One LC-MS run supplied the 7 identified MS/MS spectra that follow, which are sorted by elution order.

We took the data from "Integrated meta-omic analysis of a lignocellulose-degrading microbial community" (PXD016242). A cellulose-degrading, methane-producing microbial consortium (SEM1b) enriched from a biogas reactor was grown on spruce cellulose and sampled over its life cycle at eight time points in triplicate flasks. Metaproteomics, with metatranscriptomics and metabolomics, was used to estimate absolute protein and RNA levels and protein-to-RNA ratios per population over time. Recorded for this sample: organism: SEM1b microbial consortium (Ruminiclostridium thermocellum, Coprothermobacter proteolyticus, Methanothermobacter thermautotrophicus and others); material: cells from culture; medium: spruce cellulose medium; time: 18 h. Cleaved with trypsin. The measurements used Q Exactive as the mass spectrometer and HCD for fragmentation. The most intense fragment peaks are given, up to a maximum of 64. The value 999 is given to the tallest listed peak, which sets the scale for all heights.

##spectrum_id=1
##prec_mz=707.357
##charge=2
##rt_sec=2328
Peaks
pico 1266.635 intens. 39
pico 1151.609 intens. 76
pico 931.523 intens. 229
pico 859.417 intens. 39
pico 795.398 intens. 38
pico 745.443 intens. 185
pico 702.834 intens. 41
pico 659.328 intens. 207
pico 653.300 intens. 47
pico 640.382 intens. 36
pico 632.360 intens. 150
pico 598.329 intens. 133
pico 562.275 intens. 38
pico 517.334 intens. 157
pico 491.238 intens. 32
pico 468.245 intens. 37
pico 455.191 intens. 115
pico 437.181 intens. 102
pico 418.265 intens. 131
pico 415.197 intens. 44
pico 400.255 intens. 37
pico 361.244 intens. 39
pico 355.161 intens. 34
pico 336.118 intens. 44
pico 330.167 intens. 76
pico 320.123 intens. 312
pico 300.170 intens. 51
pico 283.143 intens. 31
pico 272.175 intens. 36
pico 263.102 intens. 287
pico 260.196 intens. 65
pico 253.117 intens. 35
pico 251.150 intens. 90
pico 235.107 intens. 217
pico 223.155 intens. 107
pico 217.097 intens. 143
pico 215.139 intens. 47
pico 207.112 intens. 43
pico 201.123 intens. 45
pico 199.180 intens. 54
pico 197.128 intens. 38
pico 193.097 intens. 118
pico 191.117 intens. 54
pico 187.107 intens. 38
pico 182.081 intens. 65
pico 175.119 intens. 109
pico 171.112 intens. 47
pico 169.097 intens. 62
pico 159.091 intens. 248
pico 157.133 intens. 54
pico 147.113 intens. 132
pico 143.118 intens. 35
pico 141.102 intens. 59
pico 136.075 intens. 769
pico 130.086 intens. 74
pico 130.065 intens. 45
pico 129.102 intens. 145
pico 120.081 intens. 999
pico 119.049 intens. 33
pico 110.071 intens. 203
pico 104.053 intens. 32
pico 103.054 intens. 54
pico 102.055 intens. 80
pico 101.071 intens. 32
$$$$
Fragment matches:
y1 147.11
y2 260.20
y3 361.24
y4 418.27
y5 517.33
y6 632.36
y7 745.44
y8 931.52
y10 1151.61
y11 1266.64
b2 263.10
b3 320.12
y1-18 129.10
y1-17 130.09
y4-18 400.26
a2 235.11
TI-18 internal 197.13
TI internal 215.14
WL-28 internal 272.18
WL internal 300.17
DGY internal 336.12
WLD internal 415.20
F immonium 120.08
Y immonium 136.08
W immonium 159.09
Peptide call: FDGYWLDVGTIK
Est. probability: 99%
Lower-ranked matches: none close

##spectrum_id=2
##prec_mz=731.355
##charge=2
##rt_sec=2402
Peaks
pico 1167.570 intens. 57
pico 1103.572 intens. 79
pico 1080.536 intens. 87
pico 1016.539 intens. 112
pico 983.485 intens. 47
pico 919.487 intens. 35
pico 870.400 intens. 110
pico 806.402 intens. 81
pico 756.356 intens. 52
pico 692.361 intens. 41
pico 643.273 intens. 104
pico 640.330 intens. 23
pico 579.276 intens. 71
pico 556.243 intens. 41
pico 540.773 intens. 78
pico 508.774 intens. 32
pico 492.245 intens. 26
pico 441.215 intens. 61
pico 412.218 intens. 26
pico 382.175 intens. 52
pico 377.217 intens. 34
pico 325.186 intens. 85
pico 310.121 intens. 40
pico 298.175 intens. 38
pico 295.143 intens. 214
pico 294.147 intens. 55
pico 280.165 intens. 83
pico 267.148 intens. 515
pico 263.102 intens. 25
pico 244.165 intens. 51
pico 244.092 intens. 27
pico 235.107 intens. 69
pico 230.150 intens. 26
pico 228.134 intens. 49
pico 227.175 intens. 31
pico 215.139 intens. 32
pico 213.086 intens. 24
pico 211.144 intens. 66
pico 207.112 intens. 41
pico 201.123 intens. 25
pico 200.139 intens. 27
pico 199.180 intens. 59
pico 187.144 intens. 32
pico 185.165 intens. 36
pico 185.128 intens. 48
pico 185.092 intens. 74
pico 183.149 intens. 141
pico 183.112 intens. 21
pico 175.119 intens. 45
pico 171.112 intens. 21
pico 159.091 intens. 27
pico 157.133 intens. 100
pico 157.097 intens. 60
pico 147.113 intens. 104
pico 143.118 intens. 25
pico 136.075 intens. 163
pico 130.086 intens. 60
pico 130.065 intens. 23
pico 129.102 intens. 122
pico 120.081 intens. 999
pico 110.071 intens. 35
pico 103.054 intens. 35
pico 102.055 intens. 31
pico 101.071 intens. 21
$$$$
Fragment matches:
y1 147.11
y2 294.15
y3 441.22
y4 556.24
y5 643.27
y6 756.36
y7 870.40
y8 983.49
y8^2+ 492.25
y9 1080.54
y9^2+ 540.77
y10 1167.57
b2 295.14
b3 382.18
y1-18 129.10
y1-17 130.09
y2-64 230.15
y3-64 377.22
y5-64 579.28
y6-64 692.36
y7-64 806.40
y8-64 919.49
y9-64 1016.54
y9-64^2+ 508.77
y10-64 1103.57
a2 267.15
SP-28 internal 157.10
LS-18 internal 183.11
PL-28 internal 183.15
SP internal 185.09
LN-28 internal 200.14
LS internal 201.12
FS-28 internal 207.11
PL internal 211.14
LN internal 228.13
FS internal 235.11
DF internal 263.10
SPL-18 internal 280.17
SPL internal 298.18
PLN internal 325.19
SPLN internal 412.22
PLNLSD internal 640.33
F immonium 120.08
Peptide call: FFSPLNLSDFM[+15.9949]K
Est. probability: 99%
Lower-ranked matches: none close

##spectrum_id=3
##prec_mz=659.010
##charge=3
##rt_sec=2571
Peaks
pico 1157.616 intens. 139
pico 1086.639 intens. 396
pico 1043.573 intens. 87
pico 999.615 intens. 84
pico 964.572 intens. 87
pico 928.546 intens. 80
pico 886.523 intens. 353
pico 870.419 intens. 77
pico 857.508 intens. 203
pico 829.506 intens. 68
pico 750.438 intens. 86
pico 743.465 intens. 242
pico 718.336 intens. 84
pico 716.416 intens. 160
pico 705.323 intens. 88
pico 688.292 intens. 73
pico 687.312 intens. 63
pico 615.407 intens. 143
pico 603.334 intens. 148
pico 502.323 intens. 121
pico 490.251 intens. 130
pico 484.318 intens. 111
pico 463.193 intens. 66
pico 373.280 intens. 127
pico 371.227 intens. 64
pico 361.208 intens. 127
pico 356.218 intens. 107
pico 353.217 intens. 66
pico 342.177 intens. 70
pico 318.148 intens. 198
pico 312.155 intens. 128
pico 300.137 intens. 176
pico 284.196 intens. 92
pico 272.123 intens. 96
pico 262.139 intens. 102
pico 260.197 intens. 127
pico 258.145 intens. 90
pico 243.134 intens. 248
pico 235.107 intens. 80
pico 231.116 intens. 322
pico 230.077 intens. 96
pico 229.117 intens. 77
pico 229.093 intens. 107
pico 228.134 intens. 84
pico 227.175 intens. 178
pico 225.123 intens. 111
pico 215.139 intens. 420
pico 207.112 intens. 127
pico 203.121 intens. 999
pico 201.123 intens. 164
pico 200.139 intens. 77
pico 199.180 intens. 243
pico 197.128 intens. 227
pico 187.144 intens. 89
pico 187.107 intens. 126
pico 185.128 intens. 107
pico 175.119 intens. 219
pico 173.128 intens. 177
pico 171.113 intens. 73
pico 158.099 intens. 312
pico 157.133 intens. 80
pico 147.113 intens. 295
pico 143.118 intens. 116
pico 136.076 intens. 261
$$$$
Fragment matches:
y1 147.11
y2 260.20
y3 373.28
y3^2+ 187.14
y4 502.32
y5 615.41
y7 743.47
y8 857.51
y9 928.55
y10 1043.57
y11 1157.62
b2 243.13
b6 705.32
b2-18 225.12
b3-18 312.16
b6-18 687.31
b6-17 688.29
a2 215.14
NNI internal 342.18
LEL internal 356.22
SFNN internal 463.19
Peptide call: ELSFNNINDANGALELLK
Est. probability: 99%
Lower-ranked matches: none close

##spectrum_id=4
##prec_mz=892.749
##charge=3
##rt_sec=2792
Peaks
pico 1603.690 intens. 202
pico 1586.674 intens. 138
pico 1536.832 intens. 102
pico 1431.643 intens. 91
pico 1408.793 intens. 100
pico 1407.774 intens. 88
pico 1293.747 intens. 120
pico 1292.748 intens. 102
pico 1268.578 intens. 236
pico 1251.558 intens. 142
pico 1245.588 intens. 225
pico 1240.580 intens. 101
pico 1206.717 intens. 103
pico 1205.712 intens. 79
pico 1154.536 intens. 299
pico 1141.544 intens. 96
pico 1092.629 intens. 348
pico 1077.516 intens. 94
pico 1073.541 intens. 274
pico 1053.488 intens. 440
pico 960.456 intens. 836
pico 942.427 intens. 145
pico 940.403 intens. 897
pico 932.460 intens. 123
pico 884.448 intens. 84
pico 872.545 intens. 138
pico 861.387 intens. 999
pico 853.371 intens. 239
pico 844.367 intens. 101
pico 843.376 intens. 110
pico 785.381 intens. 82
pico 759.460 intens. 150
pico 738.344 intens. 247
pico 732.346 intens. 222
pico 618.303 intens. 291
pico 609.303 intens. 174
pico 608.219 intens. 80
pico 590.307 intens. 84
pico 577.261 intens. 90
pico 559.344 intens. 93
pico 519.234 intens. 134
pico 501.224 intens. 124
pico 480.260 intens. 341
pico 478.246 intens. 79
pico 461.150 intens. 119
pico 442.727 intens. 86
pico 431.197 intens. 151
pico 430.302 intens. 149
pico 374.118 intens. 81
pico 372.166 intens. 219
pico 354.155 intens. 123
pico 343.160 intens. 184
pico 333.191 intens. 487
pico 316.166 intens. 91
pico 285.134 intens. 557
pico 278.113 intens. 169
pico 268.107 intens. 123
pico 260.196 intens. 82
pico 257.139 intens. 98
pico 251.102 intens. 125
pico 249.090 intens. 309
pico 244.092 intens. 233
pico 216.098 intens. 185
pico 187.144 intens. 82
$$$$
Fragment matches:
y2 333.19
y3 480.26
y4 609.30
y5 738.34
y6 853.37
y7 940.40
y8 1053.49
y9 1154.54
y10 1268.58
y11 1431.64
y13 1603.69
b2 285.13
b3 372.17
b4 519.23
b5 618.30
b6 732.35
b7 861.39
b7^2+ 431.20
b8 960.46
b9 1073.54
b11 1245.59
y2-17 316.17
y10-17 1251.56
y13-17 1586.67
b3-18 354.16
b4-18 501.22
b7-18 843.38
b7-17 844.37
a2 257.14
a5 590.31
a8 932.46
NT internal 216.10
NE internal 244.09
YN internal 278.11
VNE internal 343.16
DEE internal 374.12
SDEE internal 461.15
Peptide call: FHSFVNEVIGDYNTLSDEEFWK
Est. probability: 99%
Lower-ranked matches: none close
Likely also present: M[+15.9949]TGADSLGYLSLEGLLK/2 at m/z 892.46, with b2 249.09, y2 260.20, y4 430.30, y5 559.34, y7 759.46, y8 872.55, y10 1092.63, y11 1205.71, y12 1292.75, y13 1407.77

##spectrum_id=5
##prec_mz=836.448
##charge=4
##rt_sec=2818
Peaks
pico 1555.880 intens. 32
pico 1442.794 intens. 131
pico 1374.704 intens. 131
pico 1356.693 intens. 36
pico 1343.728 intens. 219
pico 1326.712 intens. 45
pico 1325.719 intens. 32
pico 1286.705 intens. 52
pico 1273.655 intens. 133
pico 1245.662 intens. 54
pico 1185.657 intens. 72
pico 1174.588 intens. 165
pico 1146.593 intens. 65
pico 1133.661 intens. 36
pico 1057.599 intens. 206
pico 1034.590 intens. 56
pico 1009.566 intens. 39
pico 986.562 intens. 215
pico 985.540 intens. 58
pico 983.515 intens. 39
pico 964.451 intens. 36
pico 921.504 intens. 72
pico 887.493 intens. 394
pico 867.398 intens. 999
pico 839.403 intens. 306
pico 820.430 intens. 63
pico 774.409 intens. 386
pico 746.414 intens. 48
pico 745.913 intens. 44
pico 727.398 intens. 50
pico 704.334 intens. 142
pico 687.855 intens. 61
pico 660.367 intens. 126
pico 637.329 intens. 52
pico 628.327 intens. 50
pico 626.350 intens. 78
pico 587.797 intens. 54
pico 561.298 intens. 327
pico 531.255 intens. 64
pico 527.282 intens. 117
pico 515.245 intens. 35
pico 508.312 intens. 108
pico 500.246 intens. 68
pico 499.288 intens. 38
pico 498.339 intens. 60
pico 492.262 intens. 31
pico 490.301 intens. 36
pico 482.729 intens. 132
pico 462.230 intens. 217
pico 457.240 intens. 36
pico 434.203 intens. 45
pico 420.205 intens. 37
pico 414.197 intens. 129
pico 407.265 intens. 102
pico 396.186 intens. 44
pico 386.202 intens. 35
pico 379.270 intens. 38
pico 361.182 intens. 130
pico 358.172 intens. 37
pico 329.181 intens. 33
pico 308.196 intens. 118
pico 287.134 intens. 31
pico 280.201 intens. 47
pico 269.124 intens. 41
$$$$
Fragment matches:
y3 361.18
y4 462.23
y5 561.30
y6 660.37
y7 774.41
y8 887.49
y9 986.56
y10 1057.60
y11 1185.66
y12 1286.71
y13 1343.73
y14 1442.79
y15 1555.88
b4 500.25
b6 704.33
b7 867.40
b7^2+ 434.20
b8 964.45
b8^2+ 482.73
b9^2+ 531.26
b10 1174.59
b10^2+ 587.80
b11 1273.66
b11^2+ 637.33
b12 1374.70
b12^2+ 687.86
y2-17 287.13
y13-18 1325.72
b11-18^2+ 628.33
b12-18 1356.69
a7 839.40
a10 1146.59
a11 1245.66
PPL internal 308.20
SQI internal 329.18
GTQA internal 358.17
VGTQ internal 386.20
PPLV internal 407.27
PTSQ internal 414.20
PPLVT internal 508.31
PTSQI internal 527.28
PTSQIV internal 626.35
y13-18 isotope 1326.71
Peptide call: VREDFGYPPLVTPTSQIVGTQAVLNVVTGER
Est. probability: 99%
Lower-ranked matches: none close

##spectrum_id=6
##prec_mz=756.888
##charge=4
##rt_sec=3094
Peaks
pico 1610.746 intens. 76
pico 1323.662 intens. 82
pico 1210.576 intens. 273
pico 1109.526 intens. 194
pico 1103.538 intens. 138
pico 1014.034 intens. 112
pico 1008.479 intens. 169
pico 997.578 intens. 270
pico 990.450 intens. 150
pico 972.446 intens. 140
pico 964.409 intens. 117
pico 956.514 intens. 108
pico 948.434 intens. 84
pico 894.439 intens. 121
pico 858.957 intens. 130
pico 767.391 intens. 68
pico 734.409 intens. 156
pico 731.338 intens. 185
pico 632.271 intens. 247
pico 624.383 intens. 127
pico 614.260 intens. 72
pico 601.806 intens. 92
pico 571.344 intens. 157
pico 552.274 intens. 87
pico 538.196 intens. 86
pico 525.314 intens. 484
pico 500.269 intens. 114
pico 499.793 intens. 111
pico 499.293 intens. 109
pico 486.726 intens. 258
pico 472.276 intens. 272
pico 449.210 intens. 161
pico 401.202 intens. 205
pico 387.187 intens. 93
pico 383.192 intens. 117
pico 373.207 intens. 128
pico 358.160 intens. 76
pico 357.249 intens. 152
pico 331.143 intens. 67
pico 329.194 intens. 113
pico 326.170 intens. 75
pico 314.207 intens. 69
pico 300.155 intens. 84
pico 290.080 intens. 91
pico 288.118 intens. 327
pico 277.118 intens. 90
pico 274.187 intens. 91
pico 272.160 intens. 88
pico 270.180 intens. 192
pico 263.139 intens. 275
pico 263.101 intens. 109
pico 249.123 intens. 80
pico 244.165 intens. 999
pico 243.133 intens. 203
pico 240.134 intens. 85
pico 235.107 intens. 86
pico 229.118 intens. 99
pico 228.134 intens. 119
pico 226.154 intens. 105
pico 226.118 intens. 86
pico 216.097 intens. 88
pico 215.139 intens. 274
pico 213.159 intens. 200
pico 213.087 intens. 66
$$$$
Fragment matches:
y2 244.17
y3 357.25
y4 472.28
y5 571.34
y6 734.41
y7 894.44
y8 1008.48
y9 1109.53
y10 1210.58
y11 1323.66
b3 331.14
b6 632.27
b7 731.34
b10 990.45
b11 1103.54
y2-18 226.15
b6-18 614.26
b10-18 972.45
GLV internal 270.18
TAV internal 272.16
TGE internal 288.12
GEI internal 300.16
LVT internal 314.21
DIP internal 326.17
TAVT internal 373.21
VTGE internal 387.19
ETAV internal 401.20
C[+57.0215]YVD internal 538.20
Peptide call: VAC[+57.0215]ETAVTTGLVLVTGEITTNC[+57.0215]YVDIPK
Est. probability: 99%
Lower-ranked matches: none close

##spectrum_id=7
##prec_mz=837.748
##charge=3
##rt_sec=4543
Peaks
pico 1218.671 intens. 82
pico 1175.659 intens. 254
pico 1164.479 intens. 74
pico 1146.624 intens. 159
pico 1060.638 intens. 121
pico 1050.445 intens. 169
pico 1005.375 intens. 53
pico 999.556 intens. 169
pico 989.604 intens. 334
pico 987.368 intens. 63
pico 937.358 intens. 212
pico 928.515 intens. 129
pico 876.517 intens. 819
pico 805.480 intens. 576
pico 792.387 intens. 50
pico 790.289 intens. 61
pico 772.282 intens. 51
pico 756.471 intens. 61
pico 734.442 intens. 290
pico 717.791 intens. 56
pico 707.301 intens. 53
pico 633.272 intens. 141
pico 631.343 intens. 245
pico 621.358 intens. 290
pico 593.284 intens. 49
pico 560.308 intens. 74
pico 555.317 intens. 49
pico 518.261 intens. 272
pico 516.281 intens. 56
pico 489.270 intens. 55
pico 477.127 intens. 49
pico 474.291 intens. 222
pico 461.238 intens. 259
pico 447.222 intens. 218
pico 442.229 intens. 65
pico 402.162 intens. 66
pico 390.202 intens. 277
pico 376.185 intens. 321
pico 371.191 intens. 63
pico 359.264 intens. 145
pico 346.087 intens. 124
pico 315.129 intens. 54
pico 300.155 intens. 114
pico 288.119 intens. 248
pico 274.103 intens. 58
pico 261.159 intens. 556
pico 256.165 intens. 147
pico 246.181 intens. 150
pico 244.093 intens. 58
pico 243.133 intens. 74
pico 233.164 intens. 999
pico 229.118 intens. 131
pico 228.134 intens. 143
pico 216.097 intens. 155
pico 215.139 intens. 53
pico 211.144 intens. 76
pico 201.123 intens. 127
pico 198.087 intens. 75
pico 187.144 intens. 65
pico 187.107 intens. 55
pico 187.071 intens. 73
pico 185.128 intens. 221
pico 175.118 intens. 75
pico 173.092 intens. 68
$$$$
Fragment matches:
y2 246.18
y3 359.26
y4 474.29
y5 621.36
y6 734.44
y7 805.48
y8 876.52
y9 989.60
y10 1060.64
y11 1175.66
b2 261.16
b3 390.20
b4 461.24
b6 707.30
b8 937.36
b9 1050.45
b10 1164.48
a2 233.16
TA internal 173.09
AI internal 185.13
AD internal 187.07
NT-18 internal 198.09
DI-28 internal 201.12
IE-28 internal 215.14
NT internal 216.10
IN internal 228.13
DI internal 229.12
IE internal 243.13
AIA internal 256.17
TAD internal 288.12
DAI internal 300.16
DDD internal 346.09
ADAI internal 371.19
IFD internal 376.19
NTAD internal 402.16
AIFD internal 447.22
MDDD internal 477.13
IFDI internal 489.27
Peptide call: FIEAMDDDINTADAIAAIFDIVK
Est. probability: 99%
Lower-ranked matches: none close